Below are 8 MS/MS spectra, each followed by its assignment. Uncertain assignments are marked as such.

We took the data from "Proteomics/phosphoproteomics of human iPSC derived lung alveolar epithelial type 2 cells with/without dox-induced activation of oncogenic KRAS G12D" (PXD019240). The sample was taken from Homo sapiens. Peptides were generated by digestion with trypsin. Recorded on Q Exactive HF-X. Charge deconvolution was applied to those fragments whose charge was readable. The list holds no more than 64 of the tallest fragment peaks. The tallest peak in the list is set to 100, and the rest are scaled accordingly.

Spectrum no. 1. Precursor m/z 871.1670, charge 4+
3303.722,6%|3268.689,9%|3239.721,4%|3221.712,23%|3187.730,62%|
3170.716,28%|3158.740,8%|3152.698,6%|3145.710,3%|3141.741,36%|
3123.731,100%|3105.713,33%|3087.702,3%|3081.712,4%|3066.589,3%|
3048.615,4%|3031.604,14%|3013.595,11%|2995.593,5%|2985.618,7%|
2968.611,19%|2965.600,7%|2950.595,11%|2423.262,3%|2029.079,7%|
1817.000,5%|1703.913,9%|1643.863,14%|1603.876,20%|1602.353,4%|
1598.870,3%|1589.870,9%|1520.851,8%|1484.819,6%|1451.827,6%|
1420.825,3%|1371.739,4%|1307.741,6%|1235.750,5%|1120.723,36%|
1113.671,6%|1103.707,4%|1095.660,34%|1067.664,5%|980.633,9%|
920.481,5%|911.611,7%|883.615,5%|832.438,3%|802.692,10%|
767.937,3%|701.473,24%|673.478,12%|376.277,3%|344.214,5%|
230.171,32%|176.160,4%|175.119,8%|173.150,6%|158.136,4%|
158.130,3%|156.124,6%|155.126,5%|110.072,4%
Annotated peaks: 175.119 y1+ +R; 1120.723 y6+; 1235.750 y7+ +D; 1451.827 y9+ +SE; 344.214 b1+ +[TMT6plex]-N; 701.473 b2+ +K[TMT6plex]; 911.611 b4+ +PL; 1520.851 y10-H3PO4+; 980.633 b5-H3PO4+; 1095.660 b6-H3PO4+; 1371.739 b8-H3PO4+; 1484.819 b9-H3PO4+; 1598.870 b10-H3PO4+; 673.478 a2+; 883.615 a4+; 230.171 cleaved tag
Proposed sequence: [TMT6plex]-NK[TMT6plex]PLS[Phospho]DM[Oxidation]ELNS[Phospho]S[Phospho]SEDSK[TMT6plex]GSK[TMT6plex]R (0.90)
Modified residues: a TMT 6/10/11-plex tag on the N-terminus, a TMT 6/10/11-plex tag on K2, phosphorylation on S5, oxidation on M7, phosphorylation on S11, phosphorylation on S12, a TMT 6/10/11-plex tag on K17 and a TMT 6/10/11-plex tag on K20
Error: -0.9 ppm
Organism: Homo sapiens

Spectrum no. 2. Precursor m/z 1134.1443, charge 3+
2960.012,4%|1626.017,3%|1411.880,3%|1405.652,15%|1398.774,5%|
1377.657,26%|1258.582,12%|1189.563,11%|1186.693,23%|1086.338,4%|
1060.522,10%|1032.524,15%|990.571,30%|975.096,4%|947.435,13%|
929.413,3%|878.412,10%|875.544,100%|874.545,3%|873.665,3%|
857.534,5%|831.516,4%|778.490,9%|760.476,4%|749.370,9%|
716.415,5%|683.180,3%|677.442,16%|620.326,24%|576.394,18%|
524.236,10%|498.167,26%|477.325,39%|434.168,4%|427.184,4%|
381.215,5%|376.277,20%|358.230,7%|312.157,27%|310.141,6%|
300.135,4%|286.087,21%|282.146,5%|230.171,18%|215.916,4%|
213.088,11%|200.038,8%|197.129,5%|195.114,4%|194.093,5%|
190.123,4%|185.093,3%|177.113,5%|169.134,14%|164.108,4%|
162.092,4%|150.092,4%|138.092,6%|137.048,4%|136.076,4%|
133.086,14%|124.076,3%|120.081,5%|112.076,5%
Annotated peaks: 376.277 y1+ +K[TMT6plex]; 477.325 y2+ +T; 576.394 y3+ +V; 677.442 y4+ +T; 778.490 y5+ +T; 875.544 y6+ +P; 990.571 y7+ +D; 1186.693 y9+ +PV; 1398.774 y11+ +PD; 358.230 b1+ +[TMT6plex]-Q; 620.326 b3+ +FD; 749.370 b4+ +E; 878.412 b5+ +E; 760.476 y5-H2O+; 857.534 y6-H2O+; 947.435 b6-H3PO4+; 1060.522 b7-H3PO4+; 1189.563 b8-H3PO4+; 169.134 internal-PV-CO; 185.093 internal-PD-CO; 197.129 internal-PV; 213.088 internal-PD; 310.141 internal-PDP; 312.157 internal-DPV; 427.184 internal-DPVD; 524.236 internal-PDPVD; 120.081 imm. F; 230.171 cleaved tag
Proposed sequence: [TMT6plex]-QFDEES[Phospho]LES[Phospho]FS[Phospho]SM[Oxidation]PDPVDPTTVTK[TMT6plex] (0.35); [TMT6plex]-QFDEES[Phospho]LES[Phospho]FSS[Phospho]M[Oxidation]PDPVDPTTVTK[TMT6plex] (0.35); [TMT6plex]-QFDEES[Phospho]LESFS[Phospho]S[Phospho]M[Oxidation]PDPVDPTTVTK[TMT6plex] (0.25)
Organism: Homo sapiens

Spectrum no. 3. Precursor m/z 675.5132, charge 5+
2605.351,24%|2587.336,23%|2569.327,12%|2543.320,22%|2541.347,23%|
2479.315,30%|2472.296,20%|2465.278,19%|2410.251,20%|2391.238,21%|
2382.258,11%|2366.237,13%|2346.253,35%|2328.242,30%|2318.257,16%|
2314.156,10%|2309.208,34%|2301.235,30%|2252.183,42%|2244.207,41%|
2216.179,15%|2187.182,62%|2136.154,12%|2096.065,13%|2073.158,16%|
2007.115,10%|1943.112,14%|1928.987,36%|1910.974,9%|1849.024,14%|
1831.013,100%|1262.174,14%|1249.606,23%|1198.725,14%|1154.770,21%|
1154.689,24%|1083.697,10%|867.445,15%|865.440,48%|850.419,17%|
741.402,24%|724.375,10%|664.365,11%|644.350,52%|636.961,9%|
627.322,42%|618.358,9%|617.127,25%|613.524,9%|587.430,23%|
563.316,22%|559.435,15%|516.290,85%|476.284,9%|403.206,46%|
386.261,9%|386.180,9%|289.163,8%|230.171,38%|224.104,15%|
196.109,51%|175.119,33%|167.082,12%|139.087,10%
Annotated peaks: 175.119 y1+ +R; 476.284 y4+ +STL; 563.316 y5+ +S; 664.365 y6+ +T; 865.440 y9+ +GGS; 1249.606 y13+; 587.430 b1+ +[TMT6plex]-K[TMT6plex]; 386.261 b3++ +PS; 559.435 a1+; 230.171 cleaved tag
Proposed sequence: [TMT6plex]-K[TMT6plex]PSGGS[Phospho]SRGNS[Phospho]RPGT[Phospho]PSAEGGSTSSTLR (0.25); [TMT6plex]-K[TMT6plex]PSGGSS[Phospho]RGNS[Phospho]RPGT[Phospho]PSAEGGSTSSTLR (0.25); [TMT6plex]-K[TMT6plex]PSGGS[Phospho]S[Phospho]RGNSRPGT[Phospho]PSAEGGSTSSTLR (0.20); [TMT6plex]-K[TMT6plex]PSGGS[Phospho]S[Phospho]RGNS[Phospho]RPGTPSAEGGSTSSTLR (0.10)

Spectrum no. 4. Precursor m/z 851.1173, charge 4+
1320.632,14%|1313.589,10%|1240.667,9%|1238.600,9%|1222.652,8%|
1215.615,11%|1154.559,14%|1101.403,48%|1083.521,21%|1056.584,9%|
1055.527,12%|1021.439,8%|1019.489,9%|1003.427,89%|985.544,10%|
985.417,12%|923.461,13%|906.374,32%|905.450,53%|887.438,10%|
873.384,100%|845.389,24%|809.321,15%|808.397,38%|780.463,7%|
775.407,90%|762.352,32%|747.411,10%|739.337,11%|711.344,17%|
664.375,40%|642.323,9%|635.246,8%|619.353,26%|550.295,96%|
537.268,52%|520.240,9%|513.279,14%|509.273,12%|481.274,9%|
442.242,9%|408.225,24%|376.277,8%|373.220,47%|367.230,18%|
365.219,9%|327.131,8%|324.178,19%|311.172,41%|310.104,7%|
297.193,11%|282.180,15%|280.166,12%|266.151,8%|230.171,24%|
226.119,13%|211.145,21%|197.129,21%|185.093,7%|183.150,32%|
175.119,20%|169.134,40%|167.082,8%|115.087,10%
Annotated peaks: 175.119 y1+ +R; 373.220 y3+ +PT; 1101.403 y9+; 367.230 b1+ +[TMT6plex]-H; 481.274 b3+ +GG; 873.384 b6+ +S[Phospho]PQ; 1083.521 b8+ +PL; 1154.559 b9+ +A; 442.242 y4-H3PO4+; 513.279 y5-H3PO4+; 642.323 y6-H3PO4+; 809.321 y7-H3PO4+; 906.374 y8-H3PO4+; 1003.427 y9-H3PO4+; 1313.589 y12-H3PO4+; 550.295 b4-H3PO4+; 324.178 b5-H3PO4++; 775.407 b6-H3PO4+; 985.544 b8-H3PO4+; 1056.584 b9-H3PO4+; 845.389 a6+; 1055.527 a8+; 169.134 internal-PV-CO; 183.150 internal-PL-CO; 197.129 internal-PV; 211.145 internal-PL; 226.119 internal-PQ; 282.180 internal-PLA; 311.172 internal-PVN; 408.225 internal-PVNP; 230.171 cleaved tag
Proposed sequence: [TMT6plex]-HGGS[Phospho]PQPLATT[Phospho]PLSQEPVNPPS[Phospho]EAS[Phospho]PTR (0.65); [TMT6plex]-HGGS[Phospho]PQPLATTPLS[Phospho]QEPVNPPS[Phospho]EAS[Phospho]PTR (0.20); [TMT6plex]-HGGS[Phospho]PQPLAT[Phospho]TPLSQEPVNPPS[Phospho]EAS[Phospho]PTR (0.15)
Organism: Homo sapiens

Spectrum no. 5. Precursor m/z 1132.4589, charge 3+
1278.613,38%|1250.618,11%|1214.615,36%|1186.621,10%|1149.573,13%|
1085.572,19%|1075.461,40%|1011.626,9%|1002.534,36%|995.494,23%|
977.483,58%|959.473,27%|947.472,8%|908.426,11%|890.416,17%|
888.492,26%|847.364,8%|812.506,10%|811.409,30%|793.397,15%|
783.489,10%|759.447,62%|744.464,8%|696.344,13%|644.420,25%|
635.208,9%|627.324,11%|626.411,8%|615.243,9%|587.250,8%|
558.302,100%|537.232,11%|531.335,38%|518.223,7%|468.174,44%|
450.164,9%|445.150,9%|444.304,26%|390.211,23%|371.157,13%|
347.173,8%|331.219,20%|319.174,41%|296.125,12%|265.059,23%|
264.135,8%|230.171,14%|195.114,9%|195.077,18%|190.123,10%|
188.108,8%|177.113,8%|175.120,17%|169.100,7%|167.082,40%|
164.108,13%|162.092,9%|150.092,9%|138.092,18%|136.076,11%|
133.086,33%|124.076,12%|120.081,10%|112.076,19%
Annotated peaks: 175.120 y1+ +R; 319.174 y3+ +GS; 390.211 y4+ +A; 558.302 y6+ +PA; 331.219 b1+ +[TMT6plex]-T; 444.304 b2+ +I; 531.335 b3+ +S; 644.420 b4+ +I; 759.447 b5+ +D; 888.492 b6+ +E; 1002.534 b7+ +N; 1149.573 b8+ +M[Oxidation]; 1278.613 b9+ +E; 627.324 y7-H3PO4+; 811.409 y9-H3PO4+; 1075.461 y11-H3PO4+; 626.411 b4-H2O+; 1085.572 b8-CH4SO+; 1214.615 b9-CH4SO+; 1250.618 a9+; 265.059 internal-PS[Phospho]; 371.157 internal-PTGD; 518.223 internal-PTGDF; 635.208 internal-PS[Phospho]PTGD; 120.081 imm. F; 136.076 imm. Y; 230.171 cleaved tag
Proposed sequence: [TMT6plex]-TISIDENM[Oxidation]EPS[Phospho]PTGDFYPS[Phospho]PSS[Phospho]PAAGSR (0.60); [TMT6plex]-TISIDENM[Oxidation]EPSPTGDFY[Phospho]PS[Phospho]PSS[Phospho]PAAGSR (0.15); [TMT6plex]-TISIDENM[Oxidation]EPSPT[Phospho]GDFYPS[Phospho]PSS[Phospho]PAAGSR (0.05); [TMT6plex]-TISIDENM[Oxidation]EPS[Phospho]PTGDFY[Phospho]PSPSS[Phospho]PAAGSR (0.05)
Organism: Homo sapiens

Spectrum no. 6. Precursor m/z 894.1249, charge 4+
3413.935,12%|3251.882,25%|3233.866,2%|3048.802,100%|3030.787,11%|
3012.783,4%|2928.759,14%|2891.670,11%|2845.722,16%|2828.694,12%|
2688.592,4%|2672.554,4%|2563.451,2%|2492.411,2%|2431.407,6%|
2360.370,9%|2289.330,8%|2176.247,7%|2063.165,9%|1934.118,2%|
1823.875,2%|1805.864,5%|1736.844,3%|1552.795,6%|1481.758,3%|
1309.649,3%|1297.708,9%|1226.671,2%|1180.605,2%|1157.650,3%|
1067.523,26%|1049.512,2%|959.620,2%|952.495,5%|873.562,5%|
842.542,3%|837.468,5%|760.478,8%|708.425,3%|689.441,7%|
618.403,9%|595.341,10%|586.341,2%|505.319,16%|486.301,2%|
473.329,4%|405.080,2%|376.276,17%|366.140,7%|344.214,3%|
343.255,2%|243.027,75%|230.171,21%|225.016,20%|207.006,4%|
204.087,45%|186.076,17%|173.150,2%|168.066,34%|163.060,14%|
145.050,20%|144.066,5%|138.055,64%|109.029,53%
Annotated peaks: 376.276 y1+ +K[TMT6plex]; 473.329 y2+ +P; 842.542 y6+; 486.301 y7++ +E; 1157.650 y9+ +GE; 343.255 b1+ +[TMT6plex]-I; 595.341 b3+ +HD; 708.425 b4+ +L; 837.468 b5+ +E; 952.495 b6+ +D; 1067.523 b7+ +D; 1180.605 b8+ +L; 1309.649 b9+ +E; 1226.671 y10-H3PO4+; 1297.708 y11-H3PO4+; 1049.512 b7-H2O+; 230.171 cleaved tag
Proposed sequence: [TMT6plex]-IHDLEDDLEM[Oxidation]SS[Phospho]DAS[Phospho]DAS[Phospho]GEEGGRVPK[TMT6plex] (0.30); [TMT6plex]-IHDLEDDLEM[Oxidation]S[Phospho]SDAS[Phospho]DAS[Phospho]GEEGGRVPK[TMT6plex] (0.30); [TMT6plex]-IHDLEDDLEM[Oxidation]S[Phospho]S[Phospho]DASDAS[Phospho]GEEGGRVPK[TMT6plex] (0.30)
Organism: Homo sapiens

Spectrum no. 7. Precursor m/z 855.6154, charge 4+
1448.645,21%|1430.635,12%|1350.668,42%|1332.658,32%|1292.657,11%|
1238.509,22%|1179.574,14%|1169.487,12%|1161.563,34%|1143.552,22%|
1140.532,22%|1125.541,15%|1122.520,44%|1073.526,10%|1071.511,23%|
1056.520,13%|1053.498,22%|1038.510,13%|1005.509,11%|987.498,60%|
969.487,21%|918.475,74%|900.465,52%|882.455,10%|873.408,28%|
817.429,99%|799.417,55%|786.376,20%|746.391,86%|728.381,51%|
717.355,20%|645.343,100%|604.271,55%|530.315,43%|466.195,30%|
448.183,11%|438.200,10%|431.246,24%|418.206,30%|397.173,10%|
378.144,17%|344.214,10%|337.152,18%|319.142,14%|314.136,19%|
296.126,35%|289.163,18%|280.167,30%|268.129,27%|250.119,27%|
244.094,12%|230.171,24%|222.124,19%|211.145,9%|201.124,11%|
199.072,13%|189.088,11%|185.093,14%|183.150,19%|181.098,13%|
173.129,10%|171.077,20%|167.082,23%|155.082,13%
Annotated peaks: 289.163 y2+ +RN; 418.206 y3+ +E; 604.271 y5+ +GE; 717.355 y6+ +L; 1169.487 y10+; 344.214 b1+ +[TMT6plex]-N; 431.246 b2+ +S; 530.315 b3+ +V; 645.343 b4+ +D; 746.391 b5+ +T; 817.429 b6+ +A; 918.475 b7+ +T; 1005.509 b8+ +S; 1179.574 b10+ +SS; 1292.657 b11+ +L; 786.376 y7-H3PO4+; 873.408 y8-H3PO4+; 1071.511 y10-H3PO4+; 1238.509 y11-H3PO4+; 1448.645 y13-H3PO4+; 728.381 b5-H2O+; 799.417 b6-H2O+; 900.465 b7-H2O+; 987.498 b8-H2O+; 1161.563 b10-H2O+; 167.082 internal-PS-H2O; 171.077 internal-TS-H2O; 173.129 internal-SL-CO; 183.150 internal-PL-CO; 185.093 internal-PS; 189.088 internal-TS; 201.124 internal-SL; 211.145 internal-PL; 296.126 internal-PSE-H2O; 314.136 internal-PSE; 378.144 internal-PLS[Phospho]; 230.171 cleaved tag
Proposed sequence: [TMT6plex]-NSVDTATSSSLST[Phospho]PSEPLS[Phospho]PTSS[Phospho]LGEERN (0.70); [TMT6plex]-NSVDTATSSSLS[Phospho]TPSEPLS[Phospho]PTSS[Phospho]LGEERN (0.25)
Organism: Homo sapiens

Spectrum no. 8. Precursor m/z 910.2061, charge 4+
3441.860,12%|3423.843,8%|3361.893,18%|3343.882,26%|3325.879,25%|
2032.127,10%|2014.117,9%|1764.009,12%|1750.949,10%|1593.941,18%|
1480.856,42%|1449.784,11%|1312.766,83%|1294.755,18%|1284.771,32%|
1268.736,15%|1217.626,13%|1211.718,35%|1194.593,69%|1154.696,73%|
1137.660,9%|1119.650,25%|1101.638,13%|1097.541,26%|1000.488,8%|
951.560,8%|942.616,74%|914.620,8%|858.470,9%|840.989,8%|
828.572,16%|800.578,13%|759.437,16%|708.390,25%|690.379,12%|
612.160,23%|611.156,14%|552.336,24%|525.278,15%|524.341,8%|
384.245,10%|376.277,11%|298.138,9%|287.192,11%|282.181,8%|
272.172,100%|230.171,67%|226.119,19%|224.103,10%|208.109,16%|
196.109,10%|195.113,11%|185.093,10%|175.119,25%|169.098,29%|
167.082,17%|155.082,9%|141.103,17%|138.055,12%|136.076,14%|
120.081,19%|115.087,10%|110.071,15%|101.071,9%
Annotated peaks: 175.119 y1+ +R; 272.172 y2+ +P; 828.572 b4+; 942.616 b5+ +N; 1154.696 b7+ +PD; 1211.718 b8+ +G; 1312.766 b9+ +T; 1480.856 b11+ +PA; 1593.941 b12+ +L; 840.989 b13++ +S; 525.278 y5-H3PO4+; 1217.626 y9-H3PO4+; 1137.660 b7-NH3+; 1294.755 b9-H2O+; 1764.009 b14-H2O+; 800.578 a4+; 914.620 a5+; 1284.771 a9+; 141.103 internal-PA-CO; 167.082 internal-PS-H2O; 169.098 internal-PA; 185.093 internal-PS; 282.181 internal-PAL; 120.081 imm. F; 230.171 cleaved tag
Proposed sequence: [TMT6plex]-AK[TMT6plex]GLNPDGTPALSTLGGFS[Phospho]PAS[Phospho]K[TMT6plex]PSS[Phospho]PR (0.45); [TMT6plex]-AK[TMT6plex]GLNPDGTPALST[Phospho]LGGFS[Phospho]PASK[TMT6plex]PSS[Phospho]PR (0.20); [TMT6plex]-AK[TMT6plex]GLNPDGTPALSTLGGFS[Phospho]PAS[Phospho]K[TMT6plex]PS[Phospho]SPR (0.05)